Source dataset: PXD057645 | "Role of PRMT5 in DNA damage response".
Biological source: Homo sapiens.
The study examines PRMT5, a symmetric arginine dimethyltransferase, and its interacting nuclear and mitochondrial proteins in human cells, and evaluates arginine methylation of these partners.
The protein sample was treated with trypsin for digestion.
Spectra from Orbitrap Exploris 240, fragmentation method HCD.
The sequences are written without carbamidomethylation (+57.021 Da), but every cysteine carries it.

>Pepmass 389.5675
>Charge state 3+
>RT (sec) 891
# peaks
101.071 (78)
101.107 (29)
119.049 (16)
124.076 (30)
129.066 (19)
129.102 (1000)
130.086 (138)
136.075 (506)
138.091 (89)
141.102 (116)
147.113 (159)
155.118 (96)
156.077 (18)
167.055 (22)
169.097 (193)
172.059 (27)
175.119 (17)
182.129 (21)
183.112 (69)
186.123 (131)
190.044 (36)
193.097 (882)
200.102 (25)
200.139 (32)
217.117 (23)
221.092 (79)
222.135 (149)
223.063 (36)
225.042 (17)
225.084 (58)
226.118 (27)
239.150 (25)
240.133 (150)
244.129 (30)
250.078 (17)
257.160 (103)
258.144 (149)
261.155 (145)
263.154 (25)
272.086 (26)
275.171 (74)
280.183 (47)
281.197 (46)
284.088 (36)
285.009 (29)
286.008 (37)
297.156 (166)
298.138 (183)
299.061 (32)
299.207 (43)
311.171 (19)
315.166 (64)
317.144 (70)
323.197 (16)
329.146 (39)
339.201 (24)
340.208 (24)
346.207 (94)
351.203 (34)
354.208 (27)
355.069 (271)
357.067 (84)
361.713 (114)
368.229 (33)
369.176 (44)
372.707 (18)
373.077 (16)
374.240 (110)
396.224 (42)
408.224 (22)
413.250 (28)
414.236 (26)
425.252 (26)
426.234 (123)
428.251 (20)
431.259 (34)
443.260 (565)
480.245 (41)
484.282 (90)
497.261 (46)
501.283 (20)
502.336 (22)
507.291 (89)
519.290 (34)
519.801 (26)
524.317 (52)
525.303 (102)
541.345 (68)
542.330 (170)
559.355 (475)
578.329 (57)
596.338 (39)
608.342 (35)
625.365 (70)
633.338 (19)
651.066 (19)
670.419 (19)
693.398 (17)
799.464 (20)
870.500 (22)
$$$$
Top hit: KAPAQ[Deamidated]KVPAQK, 99%
Mods: deamidation on Q5
Formula: C52H91N15O15
Theoretical neutral mass: 1165.6819 Da
Error: -1.1 ppm
Matched intensity: 47%
Bonds covered: 10 of 10
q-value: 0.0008
Source protein: Large ribosomal subunit protein eL14 (RPL14, P50914)
Protein positions: 172-182
Organism: Homo sapiens
Residues the ladder does not order: none
Labelled peaks: y1-18 (129.10), y4 (443.26), int(PAQ[Deamidated]) (298.14), y5 (542.33), int(PAQ) (297.16), y1 (147.11), b5-18^2+ (240.13), y4^2+ (222.14), y2-17 (258.14), y1-17 (130.09), y4-17 (426.23), y2-18 (257.16), y5-17 (525.30), y3 (346.21), y9^2+ (484.28), y2^2+ (138.09), immonium Q (101.07), y2 (275.17), b6 (625.37), b2-17 (183.11), int(APAQ[Deamidated]) (369.18), int(VPAQ) (396.22), b5-17 (480.25), b6-17 (608.34), b4-17 (351.20), b4 (368.23), b2 (200.14), a1 (101.11), b7-17^2+ (354.21), y10^2+ (519.80), y4-18 (425.25), y5-17^2+ (263.15), y8 (870.50), b2-18 (182.13), y7 (799.46), int(AQ[Deamidated]KV) (428.25), y6 (670.42)